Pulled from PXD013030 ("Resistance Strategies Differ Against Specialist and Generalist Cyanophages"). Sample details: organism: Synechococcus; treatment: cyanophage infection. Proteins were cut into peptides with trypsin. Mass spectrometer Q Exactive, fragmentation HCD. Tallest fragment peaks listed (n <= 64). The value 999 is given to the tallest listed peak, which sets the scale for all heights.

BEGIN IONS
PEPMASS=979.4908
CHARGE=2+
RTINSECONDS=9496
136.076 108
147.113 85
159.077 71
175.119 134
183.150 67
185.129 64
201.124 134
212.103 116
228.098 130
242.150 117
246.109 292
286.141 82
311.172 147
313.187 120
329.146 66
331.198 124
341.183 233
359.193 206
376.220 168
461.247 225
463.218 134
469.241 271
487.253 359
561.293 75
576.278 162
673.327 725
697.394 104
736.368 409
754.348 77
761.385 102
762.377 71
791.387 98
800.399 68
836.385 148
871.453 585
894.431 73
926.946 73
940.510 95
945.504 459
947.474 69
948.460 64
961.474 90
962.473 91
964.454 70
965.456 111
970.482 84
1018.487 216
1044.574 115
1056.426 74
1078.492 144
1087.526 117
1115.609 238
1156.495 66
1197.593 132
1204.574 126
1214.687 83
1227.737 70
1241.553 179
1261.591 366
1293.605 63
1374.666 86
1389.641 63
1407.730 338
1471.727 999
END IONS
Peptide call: TGSLQPIGWM[Oxidation]PNVDEAVK (99%)
Modifications: oxidation on M10
Calculated monoisotopic mass: 1956.9615 Da
Precursor mass error: +2.8 ppm
Bond coverage: 11 of 17
Peak labels:
147.113  y1 +K
561.293  y5
871.453  y8 +PNV
1018.487  y9 +M[Oxidation]
1204.574  y10 +W
1261.591  y11 +G
1374.666  y12 +I
1471.727  y13 +P
736.368  y13++
800.399  y14++ +Q
159.077  b2 +TG
246.109  b3 +S
359.193  b4 +L
487.253  b5 +Q
697.394  b7 +PI
1087.526  b10 +GWM[Oxidation]
1197.593  y11-CH4SO
1407.730  y13-CH4SO
791.387  y14-H2O++
228.098  b3-H2O
341.183  b4-H2O
469.241  b5-H2O
331.198  a4
970.482  precursor-H2O++
201.124  int(SL)
212.103  int(PN)
242.150  int(LQ)
311.172  int(PNV)
329.146  int(NVD)